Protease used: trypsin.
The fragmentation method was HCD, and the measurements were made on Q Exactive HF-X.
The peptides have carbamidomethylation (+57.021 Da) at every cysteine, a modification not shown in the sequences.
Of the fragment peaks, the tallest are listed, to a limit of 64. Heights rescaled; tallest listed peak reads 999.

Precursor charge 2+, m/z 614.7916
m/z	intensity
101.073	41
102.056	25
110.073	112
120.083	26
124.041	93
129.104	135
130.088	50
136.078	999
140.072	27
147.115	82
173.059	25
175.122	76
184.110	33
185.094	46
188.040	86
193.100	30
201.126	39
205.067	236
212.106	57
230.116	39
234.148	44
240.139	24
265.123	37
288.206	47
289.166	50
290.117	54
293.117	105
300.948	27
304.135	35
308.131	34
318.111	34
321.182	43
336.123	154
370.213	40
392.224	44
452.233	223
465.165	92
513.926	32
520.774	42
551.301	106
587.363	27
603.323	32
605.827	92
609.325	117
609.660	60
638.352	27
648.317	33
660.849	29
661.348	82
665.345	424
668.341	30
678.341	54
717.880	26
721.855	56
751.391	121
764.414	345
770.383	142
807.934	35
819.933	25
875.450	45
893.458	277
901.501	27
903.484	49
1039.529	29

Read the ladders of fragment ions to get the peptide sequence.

With a charge of 2+, the precursor at m/z 614.7916 amounts to 1227.569 Da as a neutral molecule.

Here is the y series, read from the C-terminus and starting from water plus a proton (19.018):
y1 175.122: +156.104 = R
y2 289.166: +114.044 = N
y3 452.233: +163.067 = Y
y4 551.301: +99.068 = V
y5 665.345: +114.044 = N
y6 764.414: +99.069 = V
y7 893.458: +129.044 = E
Between the last y ion and the whole peptide (MH+): 335.12 = a gap, not read here

b series (read from the N-terminus; start 1.007, a proton):
b2 173.059: +172.052 = a gap that fits D + G (order open)
b3 336.123: +163.064 = Y
b4 465.165: +129.042 = E

That gives [172.052]YEVNVYNR; these steps do not settle the rest.

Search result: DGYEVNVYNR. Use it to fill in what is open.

The gap of 172.052 is DG, calculated 172.048.
The peptide's calculated mass is 1227.552 Da.

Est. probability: 0.99
Peaks accounted for: 136.078 immonium Y; 665.345 y5; 764.414 y6; 893.458 y7; 452.233 y3; 336.123 b3; 551.301 y4; 293.117 int(YE); 465.165 b4; 175.122 y1; 289.166 y2; 875.450 y7-H2O; 265.123 int(YE-CO); 308.131 a3; 318.111 b3-H2O; 648.317 y5-NH3; 102.056 immonium E; 173.059 b2